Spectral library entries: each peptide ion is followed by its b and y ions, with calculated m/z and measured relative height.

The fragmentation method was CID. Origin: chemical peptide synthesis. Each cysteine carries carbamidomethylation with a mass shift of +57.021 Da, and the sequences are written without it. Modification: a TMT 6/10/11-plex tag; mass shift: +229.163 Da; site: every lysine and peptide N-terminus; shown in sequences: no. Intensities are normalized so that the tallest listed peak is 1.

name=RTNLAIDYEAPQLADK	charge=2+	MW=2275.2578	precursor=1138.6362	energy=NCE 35
m/z | Abundance | Annotation
376.276 | 0.280 | y1
487.319 | 0.020 | b2
491.303 | 0.060 | y2
562.340 | 0.040 | y3
601.362 | 0.030 | b3
675.424 | 0.050 | y4
714.446 | 0.030 | b4
785.483 | 0.020 | b5
801.428 | 0.010 | b12^2
803.482 | 0.010 | y5
893.488 | 0.020 | b14^2
898.567 | 0.100 | b6
900.535 | 0.370 | y6
951.002 | 0.380 | b15^2
971.572 | 0.220 | y7
1013.594 | 1.000 | b7
1100.615 | 0.040 | y8
1176.657 | 0.040 | b8
1263.678 | 0.890 | y9
1305.700 | 0.210 | b9
1376.737 | 0.190 | b10
1378.705 | 0.150 | y10
1473.790 | 0.010 | b11
1491.789 | 0.050 | y11
1562.826 | 0.050 | y12
1601.849 | 0.030 | b12
1714.932 | 0.040 | b13
1785.970 | 0.080 | b14
1789.953 | 0.010 | y14
1891.001 | 0.020 | y15
1900.997 | 0.470 | b15

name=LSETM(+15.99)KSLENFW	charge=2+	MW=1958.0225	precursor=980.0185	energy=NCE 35
m/z | Abundance | Annotation
343.254 | 0.170 | b1
430.286 | 0.094 | b2
559.329 | 0.283 | b3
576.816 | 0.038 | y7^2
582.839 | 0.057 | b6^2
626.355 | 0.132 | b7^2
660.377 | 0.151 | b4
682.897 | 0.245 | b8^2
700.858 | 0.038 | y9^2
747.418 | 0.792 | b9^2
795.367 | 0.113 | y6
804.439 | 0.773 | b10^2
807.412 | 0.076 | b5
877.974 | 1.000 | b11^2
1152.625 | 0.132 | y7
1164.670 | 0.076 | b6
1251.702 | 0.038 | b7
1299.661 | 0.038 | y8
1364.786 | 0.057 | b8
1400.708 | 0.113 | y9
1493.829 | 0.057 | b9
1529.751 | 0.038 | y10
1616.783 | 0.132 | y11

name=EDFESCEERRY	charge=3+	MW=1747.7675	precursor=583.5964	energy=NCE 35
m/z | Abundance | Annotation
182.081 | 0.010 | y1
247.645 | 0.360 | y3^2
312.167 | 0.150 | y4^2
338.182 | 0.050 | y2
359.213 | 0.060 | b1
376.688 | 0.030 | y5^2
456.703 | 0.020 | y6^2
474.240 | 0.660 | b2
494.283 | 0.050 | y3
500.219 | 0.590 | y7^2
621.308 | 0.270 | b3
623.326 | 0.030 | y4
638.275 | 1.000 | y9^2
695.788 | 0.070 | y10^2
706.304 | 0.100 | b9^2
750.351 | 0.590 | b4
752.369 | 0.060 | y5
784.354 | 0.060 | b10^2
837.383 | 0.080 | b5
997.413 | 0.020 | b6
1126.456 | 0.070 | b7
1128.474 | 0.010 | y8
1255.499 | 0.150 | b8

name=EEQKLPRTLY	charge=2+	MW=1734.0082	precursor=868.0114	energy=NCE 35
m/z | Abundance | Annotation
359.213 | 0.190 | b1
488.255 | 0.280 | b2
543.832 | 0.220 | b5^2
552.314 | 0.030 | y4
560.358 | 0.040 | y7^2
592.358 | 0.080 | b6^2
616.314 | 0.190 | b3
624.387 | 0.430 | y8^2
649.367 | 1.000 | y5
670.409 | 0.470 | b7^2
688.909 | 0.720 | y9^2
720.932 | 0.360 | b8^2
762.451 | 0.310 | y6
777.474 | 0.870 | b9^2
973.572 | 0.430 | b4
1086.656 | 0.640 | b5
1119.709 | 0.170 | y7
1183.709 | 0.010 | b6
1247.767 | 0.270 | y8
1376.810 | 0.200 | y9

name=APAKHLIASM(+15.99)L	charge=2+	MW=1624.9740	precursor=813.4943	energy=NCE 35
m/z | Abundance | Annotation
301.207 | 0.140 | b1
366.169 | 0.010 | y3
437.206 | 0.010 | y4
469.297 | 0.020 | b3
482.311 | 0.200 | b5^2
538.853 | 0.550 | b6^2
550.291 | 0.030 | y5
595.395 | 1.000 | b7^2
630.913 | 0.590 | b8^2
663.375 | 0.250 | y6
674.429 | 0.380 | b9^2
747.947 | 0.470 | b10^2
800.433 | 0.050 | y7
826.555 | 0.080 | b4
963.614 | 0.070 | b5
1076.698 | 0.080 | b6
1157.691 | 0.020 | y8
1189.782 | 0.050 | b7
1260.819 | 0.030 | b8
1325.781 | 0.200 | y10

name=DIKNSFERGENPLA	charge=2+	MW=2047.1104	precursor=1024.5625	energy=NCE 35
m/z | Abundance | Annotation
345.197 | 0.080 | b1
458.281 | 0.020 | b2
646.866 | 0.040 | b7^2
724.917 | 0.120 | b8^2
753.427 | 0.020 | b9^2
756.400 | 0.190 | y7
795.925 | 0.090 | y12^2
815.539 | 0.090 | b3
817.949 | 0.410 | b10^2
852.468 | 1.000 | y13^2
874.970 | 0.670 | b11^2
885.442 | 0.030 | y8
923.497 | 0.220 | b12^2
929.582 | 0.080 | b4
980.039 | 0.310 | b13^2
1016.614 | 0.020 | b5
1032.511 | 0.020 | y9
1119.543 | 0.070 | y10
1163.682 | 0.030 | b6
1233.586 | 0.090 | y11
1292.725 | 0.140 | b7
1448.826 | 0.020 | b8
1590.844 | 0.050 | y12
1634.890 | 0.020 | b10
1703.928 | 0.070 | y13
1748.933 | 0.030 | b11

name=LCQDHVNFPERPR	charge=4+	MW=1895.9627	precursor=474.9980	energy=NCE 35
m/z | Abundance | Annotation
175.119 | 0.163 | y1
214.640 | 0.070 | y3^2
272.172 | 0.093 | y2
327.688 | 0.093 | y5^2
338.854 | 0.023 | y8^3
343.254 | 0.116 | b1
384.540 | 0.558 | y9^3
401.222 | 0.163 | y6^2
422.883 | 0.070 | y10^3
428.273 | 0.465 | y3
442.218 | 0.604 | b5^2
458.243 | 1.000 | y7^2
491.753 | 0.047 | b6^2
503.285 | 0.163 | b2
507.778 | 0.698 | y8^2
518.913 | 0.256 | y12^3
542.607 | 0.093 | b11^3
548.774 | 0.349 | b7^2
557.315 | 0.070 | y4
574.958 | 0.209 | b12^3
576.307 | 0.628 | y9^2
622.308 | 0.116 | b8^2
631.344 | 0.116 | b3
633.821 | 0.372 | y10^2
654.368 | 0.116 | y5
697.850 | 0.047 | y11^2
735.356 | 0.023 | b10^2
746.370 | 0.419 | b4
777.865 | 0.070 | y12^2

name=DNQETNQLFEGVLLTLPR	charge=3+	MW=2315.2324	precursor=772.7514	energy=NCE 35
m/z | Abundance | Annotation
272.172 | 0.327 | y2
345.197 | 0.019 | b1
385.256 | 0.865 | y3
459.240 | 0.038 | b2
486.303 | 0.769 | y4
499.306 | 0.058 | y9^2
572.840 | 0.346 | y10^2
587.299 | 1.000 | b3
599.388 | 0.808 | y5
629.382 | 0.058 | y11^2
693.411 | 0.096 | y12^2
712.472 | 0.558 | y6
716.341 | 0.269 | b4
750.433 | 0.558 | y13^2
800.956 | 0.038 | y14^2
811.540 | 0.135 | y7
817.389 | 0.135 | b5
865.478 | 0.038 | y15^2
868.561 | 0.404 | y8
931.432 | 0.154 | b6
986.529 | 0.038 | y17^2
997.604 | 0.231 | y9
1059.490 | 0.250 | b7
1144.672 | 0.173 | y10
1172.574 | 0.404 | b8
1257.757 | 0.038 | y11
1319.643 | 0.058 | b9
1385.815 | 0.019 | y12
1448.686 | 0.019 | b10
1505.707 | 0.019 | b11
1604.775 | 0.019 | b12

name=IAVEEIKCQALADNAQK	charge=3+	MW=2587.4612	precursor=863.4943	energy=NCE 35
m/z | Abundance | Annotation
343.254 | 0.120 | b1
376.276 | 0.140 | y1
414.291 | 0.140 | b2
504.334 | 0.140 | y2
513.360 | 0.120 | b3
575.371 | 0.110 | y3
621.397 | 0.260 | b7^2
642.402 | 0.130 | b4
689.414 | 0.640 | y4
701.412 | 0.130 | b8^2
765.442 | 0.440 | b9^2
771.445 | 0.180 | b5
800.960 | 0.810 | b10^2
804.441 | 0.240 | y5
852.977 | 0.080 | y11^2
875.478 | 0.280 | y6
884.529 | 0.090 | b6
893.021 | 0.350 | b12^2
909.519 | 0.230 | y12^2
950.534 | 1.000 | b13^2
974.040 | 0.160 | y13^2
988.562 | 0.180 | y7
1007.556 | 0.100 | b14^2
1038.562 | 0.210 | y14^2
1043.074 | 0.220 | b15^2
1059.600 | 0.120 | y8
1088.096 | 0.250 | y15^2
1107.104 | 0.160 | b16^2
1123.614 | 0.590 | y16^2
1187.658 | 0.040 | y9
1241.787 | 0.040 | b7
1347.689 | 0.080 | y10
1401.818 | 0.010 | b8
1529.876 | 0.010 | b9
1600.913 | 0.020 | b10